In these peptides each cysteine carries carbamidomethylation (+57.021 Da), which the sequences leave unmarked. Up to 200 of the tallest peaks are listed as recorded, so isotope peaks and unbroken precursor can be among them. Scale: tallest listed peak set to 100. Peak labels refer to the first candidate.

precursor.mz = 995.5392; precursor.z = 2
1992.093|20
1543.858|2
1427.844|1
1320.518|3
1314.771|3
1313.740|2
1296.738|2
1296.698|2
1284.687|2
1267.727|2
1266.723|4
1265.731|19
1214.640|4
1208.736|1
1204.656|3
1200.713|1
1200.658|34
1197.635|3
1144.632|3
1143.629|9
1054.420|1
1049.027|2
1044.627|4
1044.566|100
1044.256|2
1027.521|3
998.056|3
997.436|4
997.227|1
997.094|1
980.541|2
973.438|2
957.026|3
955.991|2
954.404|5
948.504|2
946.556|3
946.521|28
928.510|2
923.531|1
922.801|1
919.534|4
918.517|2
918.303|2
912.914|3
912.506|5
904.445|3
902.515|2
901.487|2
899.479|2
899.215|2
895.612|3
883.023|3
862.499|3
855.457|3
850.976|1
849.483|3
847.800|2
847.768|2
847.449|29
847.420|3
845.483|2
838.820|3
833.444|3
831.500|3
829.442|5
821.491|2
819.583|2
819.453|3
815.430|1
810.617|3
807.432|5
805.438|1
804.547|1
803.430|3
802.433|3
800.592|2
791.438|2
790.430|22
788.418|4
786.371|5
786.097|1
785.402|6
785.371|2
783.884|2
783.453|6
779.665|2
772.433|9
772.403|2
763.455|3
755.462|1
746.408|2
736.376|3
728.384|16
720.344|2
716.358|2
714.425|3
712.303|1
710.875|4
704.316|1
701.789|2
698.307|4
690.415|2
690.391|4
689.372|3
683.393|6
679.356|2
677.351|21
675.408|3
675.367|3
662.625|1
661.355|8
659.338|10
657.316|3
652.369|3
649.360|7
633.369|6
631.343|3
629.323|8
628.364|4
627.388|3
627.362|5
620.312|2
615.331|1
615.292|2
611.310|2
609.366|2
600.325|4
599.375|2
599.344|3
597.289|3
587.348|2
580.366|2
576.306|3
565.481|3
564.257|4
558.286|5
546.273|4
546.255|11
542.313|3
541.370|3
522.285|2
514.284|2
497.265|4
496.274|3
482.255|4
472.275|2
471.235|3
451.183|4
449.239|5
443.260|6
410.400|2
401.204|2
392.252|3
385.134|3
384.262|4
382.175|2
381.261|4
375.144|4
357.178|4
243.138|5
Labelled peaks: 587.348 is y5, 1044.566 is y10, 1143.629 is y11, 1200.658 is y12, 1313.740 is y13, 449.239 is b4, 564.257 is b5, 677.351 is b6, 790.430 is b7, 847.449 is b8, 946.521 is b9, 1027.521 is y10-NH3, 1296.698 is y13-NH3, 546.255 is b5-H2O, 659.338 is b6-H2O, 772.433 is b7-H2O, 829.442 is b8-H2O, 928.510 is b9-H2O, 1284.687 is b13-H2O, 819.453 is a8, 357.178 is internal-PSTA, 791.438 is b7 13C, 1144.632 is y11 13C
Candidate: TALYDLLGVPSTATQAQIK (confidence 90%)
Mods: none
Elemental formula: C89H148N22O29
Calculated mass: 1989.0783 Da
Error: -7.2 ppm
Bond coverage: 7 of 18
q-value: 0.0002
From protein: DnaJ homolog subfamily C member 30, mitochondrial (DNAJC30, Q3SZ23)
Taxon: Bos taurus

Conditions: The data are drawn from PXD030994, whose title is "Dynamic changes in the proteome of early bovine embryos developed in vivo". Sample origin: Bos taurus. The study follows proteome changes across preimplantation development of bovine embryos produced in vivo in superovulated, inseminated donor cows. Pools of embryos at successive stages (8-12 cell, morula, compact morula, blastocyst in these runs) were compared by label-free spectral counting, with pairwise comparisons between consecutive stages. The peptides result from digestion with trypsin. Which instrument? timsTOF Pro.